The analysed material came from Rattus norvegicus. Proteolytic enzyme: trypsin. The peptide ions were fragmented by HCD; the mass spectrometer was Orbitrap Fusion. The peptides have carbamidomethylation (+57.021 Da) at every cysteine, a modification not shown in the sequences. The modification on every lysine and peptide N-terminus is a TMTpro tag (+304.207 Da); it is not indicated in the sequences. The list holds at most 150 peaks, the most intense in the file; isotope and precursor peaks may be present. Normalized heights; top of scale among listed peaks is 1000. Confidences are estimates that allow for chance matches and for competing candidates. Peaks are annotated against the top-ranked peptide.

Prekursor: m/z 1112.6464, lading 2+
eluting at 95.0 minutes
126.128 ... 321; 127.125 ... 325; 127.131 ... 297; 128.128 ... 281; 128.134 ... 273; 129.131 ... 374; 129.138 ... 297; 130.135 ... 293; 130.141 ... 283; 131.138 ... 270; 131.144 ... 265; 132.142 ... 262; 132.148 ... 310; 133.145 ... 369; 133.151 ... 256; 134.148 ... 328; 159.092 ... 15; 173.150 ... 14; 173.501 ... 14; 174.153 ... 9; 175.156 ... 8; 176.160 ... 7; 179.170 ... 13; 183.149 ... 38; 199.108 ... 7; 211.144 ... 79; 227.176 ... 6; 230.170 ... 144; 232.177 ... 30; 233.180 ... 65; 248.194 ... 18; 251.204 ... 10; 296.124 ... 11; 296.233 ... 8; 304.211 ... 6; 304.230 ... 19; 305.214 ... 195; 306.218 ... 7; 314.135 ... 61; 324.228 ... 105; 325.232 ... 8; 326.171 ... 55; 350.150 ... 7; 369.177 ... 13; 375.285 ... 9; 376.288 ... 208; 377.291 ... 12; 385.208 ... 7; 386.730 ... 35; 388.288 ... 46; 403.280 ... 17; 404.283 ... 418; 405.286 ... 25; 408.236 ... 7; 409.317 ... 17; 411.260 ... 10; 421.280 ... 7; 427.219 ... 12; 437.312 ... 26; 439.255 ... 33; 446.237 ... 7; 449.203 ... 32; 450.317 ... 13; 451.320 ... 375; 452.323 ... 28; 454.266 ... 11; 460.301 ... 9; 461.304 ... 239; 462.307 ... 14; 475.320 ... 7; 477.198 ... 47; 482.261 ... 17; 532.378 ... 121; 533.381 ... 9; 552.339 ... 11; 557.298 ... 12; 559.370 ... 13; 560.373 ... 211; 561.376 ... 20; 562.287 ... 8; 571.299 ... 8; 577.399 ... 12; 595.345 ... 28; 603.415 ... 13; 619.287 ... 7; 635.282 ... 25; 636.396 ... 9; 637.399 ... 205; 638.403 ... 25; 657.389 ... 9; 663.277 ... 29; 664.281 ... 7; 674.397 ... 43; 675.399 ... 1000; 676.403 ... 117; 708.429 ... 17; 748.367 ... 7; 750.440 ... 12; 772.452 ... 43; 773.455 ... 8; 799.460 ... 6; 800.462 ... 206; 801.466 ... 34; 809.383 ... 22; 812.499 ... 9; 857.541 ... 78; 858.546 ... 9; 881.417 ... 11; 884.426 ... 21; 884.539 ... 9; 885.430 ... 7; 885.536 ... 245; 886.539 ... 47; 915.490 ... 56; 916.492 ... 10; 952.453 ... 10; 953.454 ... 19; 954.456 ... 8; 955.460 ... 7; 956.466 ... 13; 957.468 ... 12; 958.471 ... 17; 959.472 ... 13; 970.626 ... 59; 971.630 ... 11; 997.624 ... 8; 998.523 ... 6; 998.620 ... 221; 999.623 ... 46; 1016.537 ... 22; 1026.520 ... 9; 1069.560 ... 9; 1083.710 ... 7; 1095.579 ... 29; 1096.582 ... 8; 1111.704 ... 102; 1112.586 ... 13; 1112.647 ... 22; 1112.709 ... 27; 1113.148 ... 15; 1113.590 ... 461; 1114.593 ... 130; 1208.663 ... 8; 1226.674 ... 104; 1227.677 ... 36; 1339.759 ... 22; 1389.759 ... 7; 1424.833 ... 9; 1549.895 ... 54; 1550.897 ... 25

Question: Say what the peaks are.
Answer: 451.32 (y_1) | 637.40 (y_2) | 800.46 (y_3) | 915.49 (y_4) | 1016.54 (y_5) | 1226.67 (y_7) | 1339.76 (y_8) | 1549.90 (y_10) | 404.28 (b_1) | 461.30 (b_2) | 560.37 (b_3) | 675.40 (b_4) | 772.45 (b_5) | 885.54 (b_6) | 998.62 (b_7) | 1424.83 (b_11) | 998.52 (y_5-H2O) | 1095.58 (y_6-H2O) | 1208.66 (y_7-H2O) | 657.39 (b_4-H2O) | 376.29 (a_1) | 532.38 (a_3) | 857.54 (a_6) | 970.63 (a_7) | 1112.65 (precursor 2+) | 183.15 (internal PL-CO) | 199.11 (internal PT) | 211.14 (internal PL) | 227.18 (internal LI) | 296.12 (internal PTD-H2O) | 314.14 (internal PTD) | 324.23 (internal PLI) | 326.17 (internal DPL) | 350.15 (internal YW) | 369.18 (internal GVDP) | 427.22 (internal IPTD) | 437.31 (internal PLII) | 439.26 (internal DPLI) | 477.20 (internal PTDY) | 663.28 (internal PTDYW) | 159.09 (immonium W) | 305.21 (intact tag) | 126.13 (tag reporter) | 127.13 (tag reporter) | 127.13 (tag reporter) | 128.13 (tag reporter) | 128.13 (tag reporter) | 129.13 (tag reporter) | 129.14 (tag reporter) | 130.14 (tag reporter) | 130.14 (tag reporter) | 131.14 (tag reporter) | 131.14 (tag reporter) | 132.14 (tag reporter) | 132.15 (tag reporter) | 133.15 (tag reporter) | 133.15 (tag reporter) | 134.15 (tag reporter) | 306.22 (intact tag isotope) | 325.23 (internal PLI isotope) | 377.29 (a_1 isotope) | 405.29 (b_1 isotope) | 452.32 (y_1 isotope) | 462.31 (b_2 isotope) | 533.38 (a_3 isotope) | 561.38 (b_3 isotope) | 638.40 (y_2 isotope) | 664.28 (internal PTDYW isotope) | 676.40 (b_4 isotope) | 773.46 (b_5 isotope) | 801.47 (y_3 isotope) | 858.55 (a_6 isotope) | 886.54 (b_6 isotope) | 916.49 (y_4 isotope) | 971.63 (a_7 isotope) | 999.62 (b_7 isotope) | 1096.58 (y_6-H2O isotope) | 1113.15 (precursor 2+ isotope) | 1227.68 (y_7 isotope) | 1550.90 (y_10 isotope)

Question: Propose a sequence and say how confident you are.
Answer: VGVDPLIIPTDYWK - confident, 99%

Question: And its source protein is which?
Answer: Xaa-Pro aminopeptidase 1 (Xpnpep1, O54975), residues 117 to 130.

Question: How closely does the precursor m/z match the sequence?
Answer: That is an error of -0.8 ppm, since the calculated m/z is 1112.6473.

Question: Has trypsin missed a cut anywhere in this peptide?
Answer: No site was missed.